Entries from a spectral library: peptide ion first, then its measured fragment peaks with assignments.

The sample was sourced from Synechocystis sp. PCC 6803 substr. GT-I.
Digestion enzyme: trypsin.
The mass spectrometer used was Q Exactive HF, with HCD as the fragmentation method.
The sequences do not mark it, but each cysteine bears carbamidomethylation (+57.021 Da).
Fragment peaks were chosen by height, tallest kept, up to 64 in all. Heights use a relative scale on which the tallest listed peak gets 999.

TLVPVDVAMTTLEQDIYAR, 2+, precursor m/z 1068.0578
169.134	305	?
175.119	99	y1
187.144	472	a2
197.129	236	b2-H2O
215.139	881	b2
246.156	70	y2
269.186	37	?
286.140	52	int. DVA
296.197	48	b3-H2O
310.212	39	int. LVP
312.155	748	int. PVD
314.207	140	b3
383.193	47	?
383.229	234	?
409.219	220	y3
411.224	437	int. VPVD
411.259	60	b4
454.266	107	?
482.261	398	int. PVDVA
510.291	36	?
512.272	34	?
522.304	167	y4
537.303	60	?
607.345	77	b6-H2O
613.302	149	int. PVDVAM
625.357	74	b6
637.330	99	y5
678.380	40	?
696.337	66	?
706.415	32	b7-H2O
714.347	90	?
724.425	40	b7
765.389	220	y6
779.374	32	?
797.387	60	?
815.398	35	?
893.447	52	?
894.433	394	y7
902.448	70	y16-H2O 2+
910.471	54	?
911.458	215	y16 2+
919.500	128	?
941.457	66	?
960.991	49	y17 2+
1007.517	290	y8
1032.584	58	?
1063.652	31	?
1108.564	463	y9
1147.614	80	?
1191.600	32	y10-H2O
1209.612	752	y10
1246.678	58	?
1322.641	43	y11-H2O
1340.653	651	y11
1393.746	77	?
1394.681	31	?
1411.689	999	y12
1464.781	59	?
1510.759	236	y13
1593.832	41	?
1625.785	407	y14
1724.852	86	y15
1729.885	75	?
1821.907	759	y16
Estimated probability: 0.99

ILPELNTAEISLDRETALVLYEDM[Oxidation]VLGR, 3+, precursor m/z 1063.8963
227.103	747	int. PE
227.176	261	b2
232.140	218	y2
340.186	376	int. LPE
345.224	54	y3
453.270	62	b4
454.230	234	int. PELN
527.330	57	y5-CH4SO
591.329	154	y5
608.306	51	?
681.539	52	?
706.355	212	y6
734.867	51	?
755.352	59	?
811.904	106	?
820.907	211	?
835.395	236	y7
859.466	105	?
863.455	145	?
868.445	173	?
877.452	280	?
890.966	117	y15 2+
926.990	277	?
933.993	48	b17 2+
934.467	137	y8-CH4SO
948.984	46	?
961.838	51	?
967.174	172	?
982.505	131	?
982.836	276	?
984.029	98	?
988.509	416	y26 3+
998.461	548	y8
1016.546	78	?
1026.866	107	?
1047.551	225	y9-CH4SO
1048.541	348	y18 2+
1073.581	59	?
1105.080	234	y19 2+
1111.545	478	y9
1146.615	45	y10-CH4SO
1169.594	259	y20 2+
1173.116	111	y21-CH4SO 2+
1187.092	45	?
1205.123	260	y21 2+
1210.608	228	y10
1224.139	92	?
1255.643	286	y22 2+
1280.669	152	y23-CH4SO 2+
1304.665	63	?
1312.665	571	y23 2+
1323.691	103	y11
1337.205	208	y24-CH4SO 2+
1360.687	56	y24-NH3 2+
1367.187	60	?
1369.209	385	y24 2+
1402.238	123	?
1433.723	128	y25 2+
1434.229	246	y25 2+ isotope
1450.254	350	y26-CH4SO 2+
1450.759	720	y26-CH4SO 2+ isotope
1473.738	112	y26-NH3 2+
1482.258	999	y26 2+
1852.965	44	?
Estimated probability: 0.99

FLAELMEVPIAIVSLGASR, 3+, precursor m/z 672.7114
157.134	68	int. LA-CO
175.119	87	y1
177.112	86	?
178.053	274	?
183.149	236	int. PI-CO
185.128	72	int. LA
185.165	37	?
187.108	29	int. VS
187.144	57	?
201.088	25	int. AE
201.123	26	int. SL
210.981	162	?
211.144	153	int. PI
215.139	32	?
233.165	239	a2
261.090	76	int. ME
261.160	223	b2
282.181	315	int. PIA
286.074	79	?
314.171	94	int. LAE
317.150	67	?
332.198	52	b3
333.188	97	y3
360.158	25	int. MEV
367.270	38	?
374.174	64	int. ELM
390.209	729	y4
395.103	85	?
395.265	88	int. PIAI
452.218	267	?
461.239	89	b4
462.201	118	?
464.218	216	?
480.213	874	?
494.333	63	int. PIAIV
503.294	312	y5
515.768	96	?
518.266	26	?
542.331	77	y11 2+
572.314	29	y6-H2O
574.255	28	?
574.324	69	b5
590.326	999	y6
607.826	25	?
608.330	38	?
617.335	83	?
656.293	34	?
689.395	715	y7
705.362	90	b6
730.420	32	?
786.410	31	?
802.484	333	y8
820.394	62	?
834.406	257	b7
873.514	519	y9
883.467	29	?
888.491	115	?
933.475	438	b8
986.594	131	y10
1030.531	36	b9
1083.650	402	y11
1131.573	91	?
1143.610	27	b10
1214.647	92	b11
Estimated probability: 0.99

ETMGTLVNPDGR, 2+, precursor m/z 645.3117
101.071	227	?
102.055	117	a1
104.053	677	imm(M)
136.076	172	?
140.071	131	?
145.097	44	?
146.064	47	?
159.077	153	int. GT
173.092	131	?
175.119	215	y1
185.092	187	?
187.071	122	?
191.085	125	?
195.077	43	?
203.103	206	a2
205.101	54	?
213.087	440	b2-H2O
223.108	54	?
231.098	261	b2
232.141	746	y2
233.131	40	?
244.166	100	?
249.160	97	?
254.150	42	?
272.107	88	int. TMG-H2O
288.203	57	?
290.117	122	int. TMG
300.102	47	?
315.131	41	?
326.117	91	?
344.127	178	b3-H2O
401.149	103	b4-H2O
401.312	59	?
427.194	46	y4-NH3
435.236	173	?
444.221	654	y4
464.267	127	?
484.186	368	?
502.199	169	b5-H2O
507.783	123	?
541.237	103	y5-NH3
558.264	999	y5
563.796	145	?
569.276	117	?
597.272	184	?
635.314	112	?
657.332	960	y6
680.598	58	?
727.412	176	?
770.416	749	y7
782.380	48	?
783.384	132	?
814.469	165	?
871.463	296	y8
898.416	45	?
901.478	49	?
910.474	118	y9-H2O
928.483	709	y9
955.438	116	?
977.530	123	?
1029.531	48	?
1059.523	422	y10
1070.460	144	?
1157.494	160	?
Estimated probability: 0.99

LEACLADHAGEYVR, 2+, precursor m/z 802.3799
174.750	61	?
175.119	260	y1
185.165	310	?
209.688	978	?
213.160	70	?
215.139	270	a2
217.529	57	?
232.075	100	int. AC
243.134	496	b2
253.747	70	?
254.149	74	?
261.127	114	?
294.149	73	?
314.171	115	b3
348.121	84	?
361.117	72	int. EAC
383.191	95	?
437.250	291	y3
446.206	128	a4
461.206	232	?
474.201	297	b4
496.277	69	?
509.241	79	y9 2+
565.779	76	y10 2+
587.284	75	b5
623.316	368	y5
645.798	280	y11 2+
681.316	928	y12 2+
694.354	480	y6
745.837	346	y13 2+
773.350	93	b7
793.373	125	parent-H2O 2+
793.878	134	parent-H2O 2+ isotope
831.411	890	y7
882.408	97	?
946.439	615	y8
1017.474	999	y9
1043.513	435	?
1044.493	913	?
1130.564	427	y10
1142.554	69	?
1165.626	104	?
1167.513	105	b11
1290.595	118	y11
1361.624	298	y12
Estimated probability: 0.99